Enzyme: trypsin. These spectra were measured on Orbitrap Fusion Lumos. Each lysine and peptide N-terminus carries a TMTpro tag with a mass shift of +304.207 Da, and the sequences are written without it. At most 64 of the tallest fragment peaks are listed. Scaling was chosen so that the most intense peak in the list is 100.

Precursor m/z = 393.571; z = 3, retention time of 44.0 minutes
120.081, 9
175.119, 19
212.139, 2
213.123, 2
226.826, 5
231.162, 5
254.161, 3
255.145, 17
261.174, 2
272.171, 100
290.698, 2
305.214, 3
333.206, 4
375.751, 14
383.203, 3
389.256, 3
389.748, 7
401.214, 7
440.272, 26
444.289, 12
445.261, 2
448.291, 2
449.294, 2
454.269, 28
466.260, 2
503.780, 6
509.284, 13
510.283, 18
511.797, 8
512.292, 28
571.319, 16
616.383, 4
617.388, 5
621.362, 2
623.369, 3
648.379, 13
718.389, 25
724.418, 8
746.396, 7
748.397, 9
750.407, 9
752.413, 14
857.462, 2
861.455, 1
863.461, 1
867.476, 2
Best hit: RFGIEPR (very high)
Chemical formula: C47[13C]7H88N14[15N]2O13
Explained intensity: 55%
Residues the ladder does not order: none
Peak assignments:
| m/z | ion |
|---|---|
| 272.171 | y2 |
| 454.269 | b5^2 |
| 718.389 | y6 |
| 175.119 | y1 |
| 255.145 | y2-NH3 |
| 571.319 | y5 |
| 648.379 | b3-NH3 |
| 120.081 | imm(F) |
| 389.748 | b4^2 |
| 401.214 | y3 |
| 231.162 | b1^2 |
| 333.206 | b3^2 |
| 254.161 | y2-H2O |
| 383.203 | y3-H2O |
| 305.214 | cleaved tag |
| 445.261 | b5-H2O^2 |